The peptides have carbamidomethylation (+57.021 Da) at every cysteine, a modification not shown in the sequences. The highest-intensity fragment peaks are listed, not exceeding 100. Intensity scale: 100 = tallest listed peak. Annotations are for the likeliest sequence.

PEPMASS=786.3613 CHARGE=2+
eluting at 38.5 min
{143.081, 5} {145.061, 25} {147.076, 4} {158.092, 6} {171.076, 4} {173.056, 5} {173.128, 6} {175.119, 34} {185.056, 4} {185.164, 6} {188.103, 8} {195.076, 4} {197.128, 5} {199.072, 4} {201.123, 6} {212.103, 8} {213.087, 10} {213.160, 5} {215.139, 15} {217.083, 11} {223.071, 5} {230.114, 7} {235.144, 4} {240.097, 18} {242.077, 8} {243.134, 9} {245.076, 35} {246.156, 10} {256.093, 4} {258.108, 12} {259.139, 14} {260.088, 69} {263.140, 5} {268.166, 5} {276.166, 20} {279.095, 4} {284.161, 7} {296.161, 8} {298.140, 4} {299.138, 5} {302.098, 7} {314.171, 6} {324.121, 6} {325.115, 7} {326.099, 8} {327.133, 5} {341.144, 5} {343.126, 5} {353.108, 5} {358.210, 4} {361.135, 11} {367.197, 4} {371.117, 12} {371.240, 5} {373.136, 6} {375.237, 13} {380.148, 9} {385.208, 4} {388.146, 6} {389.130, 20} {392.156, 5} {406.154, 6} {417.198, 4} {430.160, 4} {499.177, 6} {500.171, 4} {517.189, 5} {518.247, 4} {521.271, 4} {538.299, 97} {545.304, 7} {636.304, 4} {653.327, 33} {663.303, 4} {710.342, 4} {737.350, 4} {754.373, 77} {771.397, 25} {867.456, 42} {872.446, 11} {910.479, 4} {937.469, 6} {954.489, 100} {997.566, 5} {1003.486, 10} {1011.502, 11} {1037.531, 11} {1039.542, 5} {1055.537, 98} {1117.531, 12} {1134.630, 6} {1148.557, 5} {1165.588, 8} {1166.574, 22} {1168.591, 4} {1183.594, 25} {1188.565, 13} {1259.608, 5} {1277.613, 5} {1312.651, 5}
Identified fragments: 175.119 = y1 +R, 276.166 = y2 +T, 375.237 = y3 +V, 538.299 = y4 +Y, 653.327 = y5 +D, 754.373 = y6 +T, 867.456 = y7 +L, 954.489 = y8 +S, 1055.537 = y9 +T, 1183.594 = y10 +Q, 145.061 = b2 +SG, 260.088 = b3 +D, 389.130 = b4 +E, 517.189 = b5 +Q, 158.092 = y1-NH3, 259.139 = y2-NH3, 358.210 = y3-NH3, 521.271 = y4-NH3, 636.304 = y5-NH3, 737.350 = y6-NH3, 937.469 = y8-NH3, 1037.531 = y9-H2O, 1165.588 = y10-H2O, 1166.574 = y10-NH3, 242.077 = b3-H2O, 371.117 = b4-H2O, 499.177 = b5-H2O, 361.135 = a4, 173.056 = internal GD, 173.128 = internal SL-CO, 197.128 = internal LT-H2O, 199.072 = internal TD-H2O, 201.123 = internal SL, 212.103 = internal QT-H2O, 215.139 = internal LT, 217.083 = internal TD, 230.114 = internal QT, 235.144 = internal YV-CO, 240.097 = internal EQ-H2O, 245.076 = internal DE, 258.108 = internal EQ, 263.140 = internal YV, 279.095 = internal DY, 302.098 = internal GDE, 373.136 = internal DEQ, 380.148 = internal TDY, 417.198 = internal SLTD, 430.160 = internal GDEQ
Rank 1: SGDEQTSLTDYVTR
Confidence in the match: 99%
Alternative assignments: n/a
Modifications: none | Formula: C64H102N18O28 | Mass error: -1.9 ppm | Intensity explained: 74% | Cleavages seen: 12 of 13 | Source protein: Heat shock protein 90 (MMYC01_207924, A0A175VT02) | Position in protein: 444-457

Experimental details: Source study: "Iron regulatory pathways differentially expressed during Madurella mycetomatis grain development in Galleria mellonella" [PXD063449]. In terms of species, the sample is from Madurella mycetomatis. Enzyme used for proteolysis: trypsin. Fragment spectra were generated by HCD and measured on Q Exactive.